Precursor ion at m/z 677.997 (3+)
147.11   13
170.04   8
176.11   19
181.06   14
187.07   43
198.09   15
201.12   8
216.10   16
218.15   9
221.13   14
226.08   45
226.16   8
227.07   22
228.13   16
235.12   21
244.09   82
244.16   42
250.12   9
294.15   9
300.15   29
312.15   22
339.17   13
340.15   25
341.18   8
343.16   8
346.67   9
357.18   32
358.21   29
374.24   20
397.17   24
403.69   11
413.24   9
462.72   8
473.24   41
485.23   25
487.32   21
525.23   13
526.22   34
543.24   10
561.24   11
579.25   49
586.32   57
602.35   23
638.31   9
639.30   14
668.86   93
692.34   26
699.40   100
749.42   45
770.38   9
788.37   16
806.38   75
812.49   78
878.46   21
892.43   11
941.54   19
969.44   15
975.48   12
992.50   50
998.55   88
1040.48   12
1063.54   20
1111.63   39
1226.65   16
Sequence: HPDTQLNYANEFDLNIK 99%
PTMs: none; Calculated mass: 2030.9698 Da; Share of listed intensity explained: 32%; Bond coverage: 12 of 16; Species: Escherichia coli
Fragment ions:
y1	147.11
y3	374.24
y4	487.32
y4++	244.16
y5	602.35
y6	749.42
y7	878.46
y8	992.50
y9	1063.54
b2	235.12
b5	579.25
b6	692.34
b6++	346.67
b7	806.38
b7++	403.69
b8	969.44
b8++	485.23
b9	1040.48
y8-NH3	975.48
b5-H2O	561.24
b7-H2O	788.37
internal-DLN	343.16
Probable second peptide in the scan: QDIGEILIDNPK (2+), giving b2 244.09, b3 357.18, y3 358.21, y4 473.24, b5 543.24, y5 586.32, y6 699.40, y7 812.49, y9 998.55, y10 1111.63

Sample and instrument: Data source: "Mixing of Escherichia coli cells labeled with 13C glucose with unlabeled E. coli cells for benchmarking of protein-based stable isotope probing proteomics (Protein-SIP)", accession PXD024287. Derived from Escherichia coli. Experimental condition: strain: K-12; material: cell pellet; medium: M9 minimal medium with glucose. Digestion of the proteins employed trypsin. Fragment spectra were generated by HCD and measured on Q Exactive Plus.